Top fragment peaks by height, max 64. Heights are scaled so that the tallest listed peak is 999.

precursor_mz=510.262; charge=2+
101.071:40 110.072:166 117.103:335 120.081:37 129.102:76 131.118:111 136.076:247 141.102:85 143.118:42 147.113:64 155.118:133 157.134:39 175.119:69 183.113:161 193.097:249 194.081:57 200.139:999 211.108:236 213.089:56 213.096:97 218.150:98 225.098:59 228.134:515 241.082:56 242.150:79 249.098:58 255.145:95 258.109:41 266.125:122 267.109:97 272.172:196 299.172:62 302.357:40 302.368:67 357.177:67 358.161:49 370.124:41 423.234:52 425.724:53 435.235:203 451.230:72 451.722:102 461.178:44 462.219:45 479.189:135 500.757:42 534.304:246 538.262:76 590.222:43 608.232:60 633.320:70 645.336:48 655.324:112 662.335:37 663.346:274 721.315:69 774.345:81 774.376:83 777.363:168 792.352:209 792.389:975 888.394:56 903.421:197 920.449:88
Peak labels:
- 175.119: y1
- 272.172: y2
- 435.235: y3
- 534.304: y4
- 663.346: y5
- 792.389: y6
- 920.449: y7
- 228.134: b2
- 357.177: b3
- 255.145: y2-NH3
- 645.336: y5-H2O
- 774.376: y6-H2O
- 903.421: y7-NH3
- 451.722: y7-H2O^2+
- 211.108: b2-NH3
- 200.139: a2
- 258.109: internal QE
- 358.161: internal EEV
- 101.071: imm. Q
- 136.076: imm. Y
Proposed peptides:
#1 VQEEVYPR	confident
Modified residues: none; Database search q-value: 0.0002; Precursor neutral mass: 1018.509 Da; Stretches of unproven order: none

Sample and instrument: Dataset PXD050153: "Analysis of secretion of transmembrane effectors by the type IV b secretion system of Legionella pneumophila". Source organism: Legionella pneumophila. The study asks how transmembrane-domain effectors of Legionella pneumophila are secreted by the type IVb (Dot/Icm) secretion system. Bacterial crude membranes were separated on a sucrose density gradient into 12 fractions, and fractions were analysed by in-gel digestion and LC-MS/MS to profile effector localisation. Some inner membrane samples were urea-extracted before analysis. Proteins were digested with trypsin. Mass spectrometer: Q Exactive. Fragmentation method: HCD.